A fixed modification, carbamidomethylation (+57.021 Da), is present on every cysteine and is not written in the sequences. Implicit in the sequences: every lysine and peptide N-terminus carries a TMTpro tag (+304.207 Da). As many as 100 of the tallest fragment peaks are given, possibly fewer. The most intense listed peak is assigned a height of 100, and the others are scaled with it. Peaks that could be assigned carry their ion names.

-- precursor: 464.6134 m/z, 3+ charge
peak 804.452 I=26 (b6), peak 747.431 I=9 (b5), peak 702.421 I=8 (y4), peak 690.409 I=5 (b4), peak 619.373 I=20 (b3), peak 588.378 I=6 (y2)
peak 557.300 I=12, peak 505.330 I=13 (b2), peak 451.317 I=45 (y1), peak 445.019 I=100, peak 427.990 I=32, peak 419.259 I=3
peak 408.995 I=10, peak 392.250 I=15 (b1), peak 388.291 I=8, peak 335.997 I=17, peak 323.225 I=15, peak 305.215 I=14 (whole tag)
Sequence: SINAGGHK
Probability correct: 99%
Modifications: only the fixed ones | Calculated mass: 1390.8178 Da | Mass error: +0.4 ppm | Intensity explained: 45% | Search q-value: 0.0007 | Source protein: Non-selective voltage-gated ion channel VDAC2 (VDAC2, P45880) | Position in protein: 278-285 | Organism: Homo sapiens | Precursor neutral mass: 1390.818 Da | Residues whose order the peaks leave open: none

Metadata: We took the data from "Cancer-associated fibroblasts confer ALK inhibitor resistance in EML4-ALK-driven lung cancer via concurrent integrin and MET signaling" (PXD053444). The sample derives from Homo sapiens. Sample details: run type: fraction series; extract: whole proteome (no phospho-enrichment); tmt channels: vehicle (DMSO) or ALK inhibitor (AL1), monoculture or coculture with fibroblasts, 4 replicates each; fraction: 17. Protease: trypsin. Instrument for these spectra: Q Exactive.